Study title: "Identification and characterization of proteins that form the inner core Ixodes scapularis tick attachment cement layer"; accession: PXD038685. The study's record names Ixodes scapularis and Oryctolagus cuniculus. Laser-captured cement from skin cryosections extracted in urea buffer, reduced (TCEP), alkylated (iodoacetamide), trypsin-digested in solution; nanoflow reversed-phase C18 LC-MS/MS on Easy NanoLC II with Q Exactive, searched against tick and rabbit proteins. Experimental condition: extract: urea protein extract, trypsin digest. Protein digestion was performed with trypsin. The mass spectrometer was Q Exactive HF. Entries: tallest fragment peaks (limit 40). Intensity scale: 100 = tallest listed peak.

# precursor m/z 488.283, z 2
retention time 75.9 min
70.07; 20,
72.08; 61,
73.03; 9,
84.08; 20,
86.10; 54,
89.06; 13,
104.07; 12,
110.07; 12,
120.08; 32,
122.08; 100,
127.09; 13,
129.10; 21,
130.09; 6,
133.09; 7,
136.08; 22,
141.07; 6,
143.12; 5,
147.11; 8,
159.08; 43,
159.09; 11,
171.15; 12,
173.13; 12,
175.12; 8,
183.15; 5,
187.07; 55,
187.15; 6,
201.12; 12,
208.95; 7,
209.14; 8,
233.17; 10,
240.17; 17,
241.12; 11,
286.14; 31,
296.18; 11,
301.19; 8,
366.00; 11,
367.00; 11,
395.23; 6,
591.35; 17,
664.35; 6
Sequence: DAVVPVTFK
ID confidence: 99%
Modified residues: none
Chemical formula: C46H74N10O13
Monoisotopic mass: 974.5437 Da
Order not shown by the fragments: D1-A2, P5-V6, T7-F8
Labelled peaks:
P immonium	70.07
V immonium	72.08
K-17 immonium	84.08
F immonium	120.08
y1-18	129.10
y1-17	130.09
y1	147.11
a2	159.08
b2	187.07
b3	286.14
y5^2	296.18
y3	395.23
y5	591.35